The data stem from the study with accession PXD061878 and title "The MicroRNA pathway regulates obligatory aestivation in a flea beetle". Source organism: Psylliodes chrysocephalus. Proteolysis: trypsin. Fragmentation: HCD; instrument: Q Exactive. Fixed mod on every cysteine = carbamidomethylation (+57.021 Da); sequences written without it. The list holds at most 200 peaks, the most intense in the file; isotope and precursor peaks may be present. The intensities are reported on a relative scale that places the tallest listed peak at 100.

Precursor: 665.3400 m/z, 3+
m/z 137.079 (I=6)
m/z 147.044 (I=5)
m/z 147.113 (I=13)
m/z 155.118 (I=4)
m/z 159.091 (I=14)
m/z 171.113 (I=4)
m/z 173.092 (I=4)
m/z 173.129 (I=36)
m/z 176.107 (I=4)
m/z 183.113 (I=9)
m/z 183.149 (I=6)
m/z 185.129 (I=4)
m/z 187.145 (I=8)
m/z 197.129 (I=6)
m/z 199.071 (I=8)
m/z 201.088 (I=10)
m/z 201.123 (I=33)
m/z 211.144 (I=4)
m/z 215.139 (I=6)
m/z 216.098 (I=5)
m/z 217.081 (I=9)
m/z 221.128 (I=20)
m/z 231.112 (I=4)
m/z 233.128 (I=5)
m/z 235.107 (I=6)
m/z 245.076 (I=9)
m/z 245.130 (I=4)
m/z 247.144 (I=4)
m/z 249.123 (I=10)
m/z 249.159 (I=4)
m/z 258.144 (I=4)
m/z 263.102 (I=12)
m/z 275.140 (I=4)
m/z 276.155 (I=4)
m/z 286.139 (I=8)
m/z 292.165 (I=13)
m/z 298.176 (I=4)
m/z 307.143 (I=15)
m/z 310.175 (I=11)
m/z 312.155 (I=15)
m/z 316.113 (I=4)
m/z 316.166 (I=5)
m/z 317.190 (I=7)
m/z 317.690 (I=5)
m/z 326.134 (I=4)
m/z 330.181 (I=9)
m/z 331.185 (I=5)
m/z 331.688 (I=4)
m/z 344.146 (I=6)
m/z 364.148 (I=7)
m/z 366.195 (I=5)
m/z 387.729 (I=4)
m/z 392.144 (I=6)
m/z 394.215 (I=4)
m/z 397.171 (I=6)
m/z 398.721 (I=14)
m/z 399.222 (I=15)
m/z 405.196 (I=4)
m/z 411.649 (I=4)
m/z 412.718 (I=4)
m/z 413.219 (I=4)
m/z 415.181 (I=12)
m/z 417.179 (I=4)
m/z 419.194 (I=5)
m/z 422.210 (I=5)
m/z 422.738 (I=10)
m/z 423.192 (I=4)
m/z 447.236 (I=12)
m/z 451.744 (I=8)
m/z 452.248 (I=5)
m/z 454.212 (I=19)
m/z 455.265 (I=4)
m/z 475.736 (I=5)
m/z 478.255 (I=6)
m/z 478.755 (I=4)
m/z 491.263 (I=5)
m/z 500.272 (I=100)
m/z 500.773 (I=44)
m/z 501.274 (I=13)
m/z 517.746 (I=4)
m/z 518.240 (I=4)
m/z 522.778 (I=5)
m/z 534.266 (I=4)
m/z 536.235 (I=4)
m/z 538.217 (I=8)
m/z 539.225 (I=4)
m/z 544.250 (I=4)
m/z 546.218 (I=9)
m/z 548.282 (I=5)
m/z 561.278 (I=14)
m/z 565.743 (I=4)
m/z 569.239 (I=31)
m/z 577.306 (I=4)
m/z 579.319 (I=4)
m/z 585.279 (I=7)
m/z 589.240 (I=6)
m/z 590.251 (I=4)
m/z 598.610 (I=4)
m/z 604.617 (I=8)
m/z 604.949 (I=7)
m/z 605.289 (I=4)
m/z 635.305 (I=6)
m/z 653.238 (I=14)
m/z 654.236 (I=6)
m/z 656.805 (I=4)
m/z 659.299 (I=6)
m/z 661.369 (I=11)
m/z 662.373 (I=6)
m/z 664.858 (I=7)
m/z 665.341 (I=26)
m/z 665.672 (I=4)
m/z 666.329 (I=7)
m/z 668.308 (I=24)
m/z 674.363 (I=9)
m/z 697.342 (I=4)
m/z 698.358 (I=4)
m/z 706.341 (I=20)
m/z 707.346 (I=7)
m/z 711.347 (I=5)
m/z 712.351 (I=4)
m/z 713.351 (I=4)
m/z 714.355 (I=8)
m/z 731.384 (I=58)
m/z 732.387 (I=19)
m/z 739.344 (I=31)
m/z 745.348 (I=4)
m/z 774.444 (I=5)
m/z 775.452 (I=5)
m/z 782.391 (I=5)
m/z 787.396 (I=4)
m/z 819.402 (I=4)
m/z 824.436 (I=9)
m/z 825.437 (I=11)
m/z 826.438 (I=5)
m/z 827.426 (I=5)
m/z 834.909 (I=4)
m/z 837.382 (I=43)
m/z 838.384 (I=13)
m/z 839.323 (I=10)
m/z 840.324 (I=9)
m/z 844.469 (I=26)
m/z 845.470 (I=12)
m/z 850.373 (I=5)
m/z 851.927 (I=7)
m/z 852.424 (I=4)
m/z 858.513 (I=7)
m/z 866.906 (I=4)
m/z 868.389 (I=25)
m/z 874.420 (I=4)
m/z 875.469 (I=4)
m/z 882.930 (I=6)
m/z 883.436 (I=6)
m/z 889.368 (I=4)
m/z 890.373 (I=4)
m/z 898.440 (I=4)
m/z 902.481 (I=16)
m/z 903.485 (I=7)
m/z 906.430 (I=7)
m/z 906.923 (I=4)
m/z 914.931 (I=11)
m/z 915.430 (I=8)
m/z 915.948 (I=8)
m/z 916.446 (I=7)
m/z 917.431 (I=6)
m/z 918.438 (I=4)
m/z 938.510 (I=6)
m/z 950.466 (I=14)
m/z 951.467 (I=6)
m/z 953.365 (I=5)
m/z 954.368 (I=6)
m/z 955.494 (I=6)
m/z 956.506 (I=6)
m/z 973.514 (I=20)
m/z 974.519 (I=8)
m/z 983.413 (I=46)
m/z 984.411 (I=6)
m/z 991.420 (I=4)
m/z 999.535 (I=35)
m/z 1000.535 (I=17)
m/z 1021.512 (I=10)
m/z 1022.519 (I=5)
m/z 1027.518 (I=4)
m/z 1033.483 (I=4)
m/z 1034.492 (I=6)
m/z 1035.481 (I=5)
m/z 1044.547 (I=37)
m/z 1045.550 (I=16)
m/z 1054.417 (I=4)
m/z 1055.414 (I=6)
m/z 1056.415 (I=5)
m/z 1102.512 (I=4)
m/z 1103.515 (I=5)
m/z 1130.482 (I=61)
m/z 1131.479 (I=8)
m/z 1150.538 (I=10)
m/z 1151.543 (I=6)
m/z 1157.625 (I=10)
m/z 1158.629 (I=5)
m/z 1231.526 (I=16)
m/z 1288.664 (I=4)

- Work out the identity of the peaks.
  147.11 y1 +K | 310.18 y2 +Y | 447.24 y3 +H | 561.28 y4 +N | 674.36 y5 +L | 731.38 y6 +G | 366.20 y6^2+ | 844.47 y7 +L | 422.74 y7^2+ | 973.51 y8 +E | 1044.55 y9 +A | 522.78 y9^2+ | 1157.63 y10 +I | 579.32 y10^2+ | 1288.66 y11 +M | 851.93 y15^2+ | 292.17 b2 +YK | 536.24 b4 +ED | 635.31 b5 +V | 706.34 b6 +A | 837.38 b7 +M | 419.19 b7^2+ | 950.47 b8 +I | 475.74 b8^2+ | 1021.51 b9 +A | 1150.54 b10 +E | 544.25 y4-NH3 | 714.36 y6-NH3 | 955.49 y8-H2O | 478.26 y8-H2O^2+ | 1027.52 y9-NH3 | 275.14 b2-NH3 | 915.95 b16-NH3^2+ | 665.34 precursor^3+ | 286.14 internal-DVA | 326.13 internal-EDV-H2O | 344.15 internal-EDV | 415.18 internal-EDVA | 417.18 internal-DVAM | 478.76 y8-H2O^2+ isotope | 665.67 precursor^3+ isotope | 707.35 b6 isotope | 732.39 y6 isotope | 838.38 b7 isotope | 845.47 y7 isotope | 852.42 y15^2+ isotope | 916.45 b16-NH3^2+ isotope | 951.47 b8 isotope | 974.52 y8 isotope | 1022.52 b9 isotope | 1045.55 y9 isotope | 1151.54 b10 isotope | 1158.63 y10 isotope

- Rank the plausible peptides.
  YKEDVAMIAELGLNHYK
How sure: confident, 99%

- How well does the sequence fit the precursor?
  The theoretical m/z is 665.3399, which gives an error of +0.1 ppm.